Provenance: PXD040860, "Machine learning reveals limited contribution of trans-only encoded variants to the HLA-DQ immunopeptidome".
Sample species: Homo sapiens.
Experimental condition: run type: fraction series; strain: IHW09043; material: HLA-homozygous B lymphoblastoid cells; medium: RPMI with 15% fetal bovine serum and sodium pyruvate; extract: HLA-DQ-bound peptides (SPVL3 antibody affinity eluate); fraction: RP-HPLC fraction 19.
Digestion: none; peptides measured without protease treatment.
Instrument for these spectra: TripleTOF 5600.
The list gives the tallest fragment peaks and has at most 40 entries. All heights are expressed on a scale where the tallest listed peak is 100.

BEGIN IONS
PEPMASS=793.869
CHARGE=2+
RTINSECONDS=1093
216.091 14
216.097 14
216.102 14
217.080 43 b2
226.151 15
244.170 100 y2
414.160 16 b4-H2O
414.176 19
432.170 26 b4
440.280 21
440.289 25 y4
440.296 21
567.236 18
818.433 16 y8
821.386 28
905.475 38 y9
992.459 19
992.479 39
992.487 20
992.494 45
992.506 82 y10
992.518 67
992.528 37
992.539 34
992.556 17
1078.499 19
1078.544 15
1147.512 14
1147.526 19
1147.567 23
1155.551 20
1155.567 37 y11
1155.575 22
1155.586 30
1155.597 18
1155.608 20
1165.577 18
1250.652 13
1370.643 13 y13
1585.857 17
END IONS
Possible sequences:
1) SENTYSSGSSFPVPK 99%
Elemental formula: C69H103N17O26
Calculated monoisotopic mass: 1585.7260 Da
Matched intensity: 37%
Cleavages seen: 7 of 14
Protein match: Desmoglein-2 (DSG2, Q14126)
Protein positions: 878-892
Organism: Homo sapiens
Neutral mass: 1585.723 Da
Order taken from the database: S1-E2, N3-T4, G8-F11, P12-V13, P14-K15